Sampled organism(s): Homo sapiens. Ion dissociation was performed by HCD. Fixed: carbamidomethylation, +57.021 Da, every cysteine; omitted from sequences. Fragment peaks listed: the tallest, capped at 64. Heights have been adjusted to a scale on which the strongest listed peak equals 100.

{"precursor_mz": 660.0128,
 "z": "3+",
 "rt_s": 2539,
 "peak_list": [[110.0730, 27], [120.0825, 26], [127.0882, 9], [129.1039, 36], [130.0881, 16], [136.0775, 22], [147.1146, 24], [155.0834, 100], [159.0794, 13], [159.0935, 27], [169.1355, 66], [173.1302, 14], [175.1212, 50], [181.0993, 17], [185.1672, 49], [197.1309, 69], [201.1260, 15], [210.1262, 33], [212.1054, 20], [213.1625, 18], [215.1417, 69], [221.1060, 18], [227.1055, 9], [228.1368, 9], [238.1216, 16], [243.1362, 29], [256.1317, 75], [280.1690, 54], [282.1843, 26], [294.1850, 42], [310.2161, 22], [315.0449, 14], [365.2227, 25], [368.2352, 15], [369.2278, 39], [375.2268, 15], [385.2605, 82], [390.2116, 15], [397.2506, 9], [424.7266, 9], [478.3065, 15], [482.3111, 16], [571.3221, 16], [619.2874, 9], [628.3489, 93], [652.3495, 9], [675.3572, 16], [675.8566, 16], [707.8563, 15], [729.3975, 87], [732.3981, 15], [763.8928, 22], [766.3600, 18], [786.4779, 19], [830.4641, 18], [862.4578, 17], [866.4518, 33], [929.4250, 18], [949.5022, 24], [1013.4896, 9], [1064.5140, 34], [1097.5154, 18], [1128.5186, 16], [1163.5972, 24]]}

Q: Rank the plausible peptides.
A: PGTPVLSVVDM(+15.99)HTGGEPLR, 0.99

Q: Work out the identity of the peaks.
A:
- 110.0730: immonium H
- 127.0882: a2
- 155.0834: b2
- 175.1212: y1
- 228.1368: a3
- 238.1216: b3-H2O
- 256.1317: b3
- 310.2161: int. PVL
- 368.2352: y3-NH3
- 385.2605: y3
- 397.2506: int. PVLS
- 424.7266: y8-H2O 2+
- 571.3221: y5
- 628.3489: y6
- 675.8566: b13 2+
- 729.3975: y7
- 763.8928: y14 2+
- 866.4518: y8
- 1013.4896: y9
- 1128.5186: y10
- 1163.5972: y11-CH4SO

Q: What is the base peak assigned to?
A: m/z 155.0834 represents b2, namely the first 2 residues (PG), charge 1+.

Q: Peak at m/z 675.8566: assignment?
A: The peak at m/z 675.8566 belongs to b13 2+, i.e. the first 13 residues (PGTPVLSVVDMHT), charge 2+.